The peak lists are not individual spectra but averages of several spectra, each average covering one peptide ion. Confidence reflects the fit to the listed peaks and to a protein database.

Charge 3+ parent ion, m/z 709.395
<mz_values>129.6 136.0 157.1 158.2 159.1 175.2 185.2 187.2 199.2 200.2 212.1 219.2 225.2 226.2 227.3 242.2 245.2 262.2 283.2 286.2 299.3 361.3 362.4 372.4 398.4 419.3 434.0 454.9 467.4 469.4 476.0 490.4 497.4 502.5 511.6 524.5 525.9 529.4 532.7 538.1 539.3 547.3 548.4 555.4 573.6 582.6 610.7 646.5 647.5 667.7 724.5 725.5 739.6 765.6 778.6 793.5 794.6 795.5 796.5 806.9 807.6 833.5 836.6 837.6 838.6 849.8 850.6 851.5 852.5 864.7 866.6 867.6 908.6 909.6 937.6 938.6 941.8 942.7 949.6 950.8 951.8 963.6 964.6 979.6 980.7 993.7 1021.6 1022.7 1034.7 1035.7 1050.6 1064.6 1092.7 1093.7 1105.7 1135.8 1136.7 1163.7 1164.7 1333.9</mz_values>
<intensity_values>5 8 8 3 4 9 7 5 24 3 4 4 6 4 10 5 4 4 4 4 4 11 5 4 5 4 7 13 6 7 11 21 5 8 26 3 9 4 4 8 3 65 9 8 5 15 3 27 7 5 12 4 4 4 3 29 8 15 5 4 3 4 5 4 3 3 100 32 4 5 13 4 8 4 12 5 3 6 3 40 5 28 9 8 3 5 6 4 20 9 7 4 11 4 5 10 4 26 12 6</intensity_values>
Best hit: LITARPSPNAAALGFVGEVSR
Match confidence: 99%
PTMs: none; Molecular formula: C94H156N28O28; Calculated mass: 2125.1644 Da
Peak identities:
  157.1 y1-H2O
  175.2 y1
  199.2 a2
  227.3 b2
  245.2 y2-NH3
  262.2 y2
  361.3 y3
  476.0 b9 2+
  490.4 y4
  511.6 b10 2+
  529.4 y5-H2O
  547.3 y5
  548.4 y5 iso1
  555.4 b5
  582.6 b12 2+
  646.5 y6
  647.5 y6 iso1
  667.7 b14 2+
  739.6 b7
  793.5 y7
  794.6 y7 iso1
  833.5 y8-NH3
  836.6 b8
  850.6 y8
  851.5 y8 iso1
  864.7 y17 2+
  950.8 y19 2+
  963.6 y9
  964.6 y9 iso1
  1021.6 b10
  1022.7 b10 iso1
  1034.7 y10
  1035.7 y10 iso1
  1092.7 b11
  1093.7 b11 iso1
  1105.7 y11
  1135.8 a12
  1163.7 b12
  1164.7 b12 iso1
  1333.9 b14

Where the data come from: Sample source (organism): Zea mays. Fragmentation | HCD. The fragment scans are low resolution (about ±0.5 m/z).